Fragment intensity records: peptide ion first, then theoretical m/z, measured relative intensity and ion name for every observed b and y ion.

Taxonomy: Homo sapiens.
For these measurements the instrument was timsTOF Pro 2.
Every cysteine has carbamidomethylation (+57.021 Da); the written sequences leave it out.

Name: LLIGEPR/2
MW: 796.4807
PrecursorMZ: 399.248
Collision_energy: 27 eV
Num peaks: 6
227.175 18 b2
272.172 26 y2
401.214 3 y3
458.236 25 y4
571.320 100 y5
684.404 11 y6

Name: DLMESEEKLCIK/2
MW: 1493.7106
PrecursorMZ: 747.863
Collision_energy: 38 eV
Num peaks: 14
229.118 98 b2
360.159 44 b3
420.228 63 y3
533.312 23 y4
661.407 100 y5
705.276 23 b6
790.449 54 y6
834.319 38 b7
919.492 63 y7
962.414 58 b8
1006.524 69 y8
1135.566 73 y9
1235.528 60 b10
1266.607 21 y10

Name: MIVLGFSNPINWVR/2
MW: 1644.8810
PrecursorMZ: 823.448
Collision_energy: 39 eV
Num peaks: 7
344.200 100 b3
661.374 20 b6
784.446 20 y6
898.489 43 y7
1132.590 57 y9
1189.611 100 y10
1401.764 20 y12

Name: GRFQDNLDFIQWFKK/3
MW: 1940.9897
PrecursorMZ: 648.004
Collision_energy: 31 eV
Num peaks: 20
275.208 62 y2
416.209 56 b7++
422.276 82 y3
425.253 49 y6++
489.257 30 b4
498.787 63 y7++
556.300 92 y8++
604.284 100 b5
608.355 66 y4
669.864 32 y10++
718.327 84 b6
736.414 60 y5
760.868 81 b12++
831.411 75 b7
849.498 95 y6
946.438 66 b8
996.567 29 y7
1093.506 14 b9
1111.594 62 y8
1334.649 79 b11

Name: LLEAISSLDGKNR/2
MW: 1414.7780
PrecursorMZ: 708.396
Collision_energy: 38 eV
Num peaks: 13
227.175 41 b2
356.218 58 b3
417.257 21 y3
427.255 79 b4
474.278 35 y4
589.305 23 y5
702.389 30 y6
789.421 46 y7
876.453 100 y8
989.537 46 y9
1060.575 46 y10
1189.617 43 y11
1302.701 28 y12

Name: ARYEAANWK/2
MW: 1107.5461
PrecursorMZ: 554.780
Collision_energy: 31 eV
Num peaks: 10
333.192 18 y2
391.209 46 b3
447.235 61 y3
520.251 21 b4
589.309 43 y5
591.289 38 b5
662.326 18 b6
718.352 100 y6
776.369 88 b7
962.448 91 b8

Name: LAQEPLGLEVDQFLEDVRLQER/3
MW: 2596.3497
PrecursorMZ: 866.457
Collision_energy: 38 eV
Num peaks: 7
313.187 71 b3
579.317 100 y9++
701.405 11 y5
944.992 59 y15++
1030.045 51 y17++
1078.571 23 y18++
1207.122 93 y20++

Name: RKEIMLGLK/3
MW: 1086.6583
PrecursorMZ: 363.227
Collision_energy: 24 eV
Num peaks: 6
285.203 93 b2
317.218 70 y3
414.246 100 b3
561.343 43 y5
658.370 73 b5
828.476 97 b7